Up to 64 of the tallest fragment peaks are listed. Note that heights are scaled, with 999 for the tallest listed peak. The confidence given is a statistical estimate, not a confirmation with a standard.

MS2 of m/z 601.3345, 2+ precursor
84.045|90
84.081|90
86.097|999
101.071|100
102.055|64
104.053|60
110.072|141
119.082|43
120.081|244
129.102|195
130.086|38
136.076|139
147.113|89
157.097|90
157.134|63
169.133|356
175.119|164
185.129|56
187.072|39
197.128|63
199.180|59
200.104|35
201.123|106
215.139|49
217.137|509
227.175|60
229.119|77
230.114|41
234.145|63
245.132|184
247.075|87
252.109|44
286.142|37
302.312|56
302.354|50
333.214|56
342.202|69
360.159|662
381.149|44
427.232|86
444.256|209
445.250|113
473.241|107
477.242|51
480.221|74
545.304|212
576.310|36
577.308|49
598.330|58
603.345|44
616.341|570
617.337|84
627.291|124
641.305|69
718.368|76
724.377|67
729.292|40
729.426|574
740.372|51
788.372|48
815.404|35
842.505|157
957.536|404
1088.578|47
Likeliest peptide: IMDILATPATR
Confidence: very high
Mods: none | Chemical formula: C52H92N14O16S | Calculated monoisotopic mass: 1200.6536 Da | Mass error: +0.7 ppm | Bonds covered: 8 of 10 | Protein match: Chaperone protein dnaJ (QR46_4250, A0A132NP44) | Species: Giardia duodenalis | Measured neutral mass: 1200.654 Da | Order not fixed by the main ion series: P8-T10
Interpreted peaks: 86.097: L/I immonium | 104.053: M immonium | 157.134: internal-LA-CO | 175.119: y_1 | 185.129: internal-LA | 199.180: internal-IL-CO | 201.123: internal-DI-CO | 217.137: a_2 | 227.175: internal-IL | 229.119: internal-DI | 245.132: b_2 | 247.075: internal-MD | 342.202: internal-DIL | 360.159: b_3 | 427.232: y_4-NH3 | 444.256: y_4 | 445.250: a_4 | 473.241: b_4 | 545.304: y_5 | 598.330: y_6-H2O | 616.341: y_6 | 729.426: y_7 | 842.505: y_8 | 957.536: y_9 | 1088.578: y_10

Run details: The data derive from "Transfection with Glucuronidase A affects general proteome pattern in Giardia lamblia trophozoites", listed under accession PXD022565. Source species: Giardia duodenalis assemblage B. Recorded for this sample: strain: WBC6; material: trophozoites; genotype: wild type (untransfected); medium: modified TYI-S-33. The digesting enzyme was trypsin. Instrument = Q Exactive HF; fragmentation = HCD.